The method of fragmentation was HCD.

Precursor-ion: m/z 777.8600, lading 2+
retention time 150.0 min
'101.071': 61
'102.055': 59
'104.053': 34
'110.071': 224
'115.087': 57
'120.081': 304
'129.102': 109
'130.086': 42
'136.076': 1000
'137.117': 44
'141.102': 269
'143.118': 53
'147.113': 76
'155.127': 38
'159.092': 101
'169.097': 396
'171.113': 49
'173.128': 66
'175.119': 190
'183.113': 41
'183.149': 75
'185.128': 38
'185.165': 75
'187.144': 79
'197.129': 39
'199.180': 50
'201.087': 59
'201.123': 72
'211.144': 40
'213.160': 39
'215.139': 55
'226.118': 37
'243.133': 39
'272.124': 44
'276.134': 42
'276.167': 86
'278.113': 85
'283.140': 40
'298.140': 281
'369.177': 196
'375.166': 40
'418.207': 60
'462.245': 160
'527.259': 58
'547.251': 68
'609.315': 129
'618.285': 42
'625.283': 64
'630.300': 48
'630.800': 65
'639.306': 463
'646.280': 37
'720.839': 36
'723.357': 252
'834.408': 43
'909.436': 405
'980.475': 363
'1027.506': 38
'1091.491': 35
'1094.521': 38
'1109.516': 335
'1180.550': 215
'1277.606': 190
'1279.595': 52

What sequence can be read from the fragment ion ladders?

From precursor m/z 777.8600 and charge 2+, the neutral mass comes to 1553.705 Da.

y series, C-terminal residue first, counted from water plus a proton (19.018):
y1 175.119: +156.101 = R
y2 276.167: +101.048 = T
y3 462.245: +186.078 = W
y4 609.315: +147.070 = F
y5 723.357: +114.042 = N
y6 909.436: +186.079 = W
y7 980.475: +71.039 = A
y8 1109.516: +129.041 = E
y9 1180.550: +71.034 = A
y10 1277.606: +97.056 = P
What is left from the last y ion to MH+: 277.11 = possibly N + Y

b ladder (N-terminus first), start = proton (1.007):
b? 278.113: +277.106 = possibly N + Y
b? 375.166: +97.053 = P
b? 646.280: +271.114 = possibly D + R

Combined: {277.106}PAEAWNFWTR. These steps give only the mass of each gap.

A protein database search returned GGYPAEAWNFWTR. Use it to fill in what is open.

The gap of 277.106 is GGY, calculated 277.106.
Total: 1553.705 Da calculated, 1553.705 Da from the precursor.

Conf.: 99%
Explained peaks: 175.12 -> y1+, 276.17 -> y2+, 462.25 -> y3+, 609.32 -> y4+, 723.36 -> y5+, 909.44 -> y6+, 980.48 -> y7+, 1109.52 -> y8+, 1180.55 -> y9+, 1277.61 -> y10+, 639.31 -> y10++, 720.84 -> y11++, 278.11 -> b3+, 375.17 -> b4+, 646.28 -> b7+, 630.30 -> y10-H2O++, 630.80 -> y10-NH3++, 618.29 -> a7+, 141.10 -> int PA-CO, 169.10 -> int PA, 201.09 -> int AE, 272.12 -> int AEA, 298.14 -> int PAE, 369.18 -> int PAEA, 102.06 -> imm. E, 120.08 -> imm. F, 136.08 -> imm. Y, 159.09 -> imm. W